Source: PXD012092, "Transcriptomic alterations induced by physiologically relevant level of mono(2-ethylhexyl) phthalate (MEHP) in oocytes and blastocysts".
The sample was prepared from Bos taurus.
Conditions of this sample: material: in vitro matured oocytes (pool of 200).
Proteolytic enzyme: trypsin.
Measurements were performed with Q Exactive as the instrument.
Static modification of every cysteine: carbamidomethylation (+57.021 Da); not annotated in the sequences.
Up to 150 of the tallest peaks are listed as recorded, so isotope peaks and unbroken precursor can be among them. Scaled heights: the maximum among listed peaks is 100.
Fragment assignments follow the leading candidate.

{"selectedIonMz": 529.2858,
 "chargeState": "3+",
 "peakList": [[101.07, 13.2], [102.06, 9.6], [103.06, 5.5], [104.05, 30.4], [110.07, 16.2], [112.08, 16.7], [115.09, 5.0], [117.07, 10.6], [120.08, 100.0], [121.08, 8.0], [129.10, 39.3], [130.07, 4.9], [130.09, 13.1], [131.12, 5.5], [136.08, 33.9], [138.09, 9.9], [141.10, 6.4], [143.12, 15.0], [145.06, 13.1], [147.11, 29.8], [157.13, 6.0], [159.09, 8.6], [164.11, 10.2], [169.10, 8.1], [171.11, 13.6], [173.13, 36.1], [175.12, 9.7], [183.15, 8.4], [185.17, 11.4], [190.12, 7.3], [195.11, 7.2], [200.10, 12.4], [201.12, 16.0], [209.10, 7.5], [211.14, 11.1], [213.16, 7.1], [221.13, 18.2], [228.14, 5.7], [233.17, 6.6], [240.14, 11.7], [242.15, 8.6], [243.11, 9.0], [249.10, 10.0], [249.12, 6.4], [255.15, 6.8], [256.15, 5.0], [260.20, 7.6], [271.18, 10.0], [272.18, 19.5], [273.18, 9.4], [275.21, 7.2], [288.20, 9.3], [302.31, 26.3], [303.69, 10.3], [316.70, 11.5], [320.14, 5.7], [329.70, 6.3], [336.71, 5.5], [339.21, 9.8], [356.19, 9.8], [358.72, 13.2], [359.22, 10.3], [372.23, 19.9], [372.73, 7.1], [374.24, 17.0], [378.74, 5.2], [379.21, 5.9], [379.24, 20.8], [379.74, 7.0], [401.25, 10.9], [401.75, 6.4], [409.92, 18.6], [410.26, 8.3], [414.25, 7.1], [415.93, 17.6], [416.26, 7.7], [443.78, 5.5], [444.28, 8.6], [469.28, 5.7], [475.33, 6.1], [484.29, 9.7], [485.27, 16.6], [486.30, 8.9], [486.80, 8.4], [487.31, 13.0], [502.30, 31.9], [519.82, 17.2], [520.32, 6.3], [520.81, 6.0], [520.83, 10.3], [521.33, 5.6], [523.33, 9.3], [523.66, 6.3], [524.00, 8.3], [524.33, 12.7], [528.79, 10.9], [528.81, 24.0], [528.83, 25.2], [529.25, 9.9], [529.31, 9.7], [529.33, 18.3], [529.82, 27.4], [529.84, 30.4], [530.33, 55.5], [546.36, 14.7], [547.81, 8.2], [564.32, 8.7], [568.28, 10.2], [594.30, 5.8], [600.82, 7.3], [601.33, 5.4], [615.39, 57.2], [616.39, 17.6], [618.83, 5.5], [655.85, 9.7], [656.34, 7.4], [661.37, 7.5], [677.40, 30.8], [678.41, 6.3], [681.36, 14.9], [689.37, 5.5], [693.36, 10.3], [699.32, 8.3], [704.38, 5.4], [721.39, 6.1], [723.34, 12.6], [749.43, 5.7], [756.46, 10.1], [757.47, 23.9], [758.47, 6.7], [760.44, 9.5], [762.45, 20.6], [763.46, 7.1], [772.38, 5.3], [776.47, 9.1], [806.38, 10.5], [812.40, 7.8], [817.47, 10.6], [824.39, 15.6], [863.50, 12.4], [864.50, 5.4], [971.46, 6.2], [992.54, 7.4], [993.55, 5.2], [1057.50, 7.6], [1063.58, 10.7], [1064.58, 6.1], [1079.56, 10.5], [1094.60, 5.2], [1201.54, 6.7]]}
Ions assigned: [(147.11, "y1 +K"), (260.20, "y2 +L"), (374.24, "y3 +N"), (502.30, "y4 +Q"), (615.39, "y5 +L"), (762.45, "y6 +F"), (863.50, "y7 +T"), (992.54, "y8 +E"), (1063.58, "y9 +A"), (600.82, "y10^2+ +H"), (721.39, "y12^2+ +LQ"), (145.06, "b2 +GS"), (594.30, "b6"), (723.34, "b7 +E"), (824.39, "b8 +T"), (971.46, "b9 +F"), (129.10, "y1-H2O"), (130.09, "y1-NH3"), (484.29, "y4-H2O"), (485.27, "y4-NH3"), (655.85, "y11-H2O^2+"), (240.14, "b3-H2O"), (806.38, "b8-H2O"), (117.07, "a2"), (356.19, "internal-LQN"), (379.21, "internal-LQH"), (469.28, "internal-LQNL"), (101.07, "immonium Q"), (102.06, "immonium E"), (110.07, "immonium H"), (120.08, "immonium F"), (121.08, "immonium F M+1"), (601.33, "y10^2+ M+1"), (616.39, "y5 M+1"), (656.34, "y11-H2O^2+ M+1"), (763.46, "y6 M+1"), (864.50, "y7 M+1"), (993.55, "y8 M+1"), (1064.58, "y9 M+1")]
Possible sequences:
* GSLQHAETFLQNLK - high
Molecular formula: C70H112N20O22
Backbone bonds with an ion: 11 of 13
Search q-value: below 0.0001
Protein's organism: Bos taurus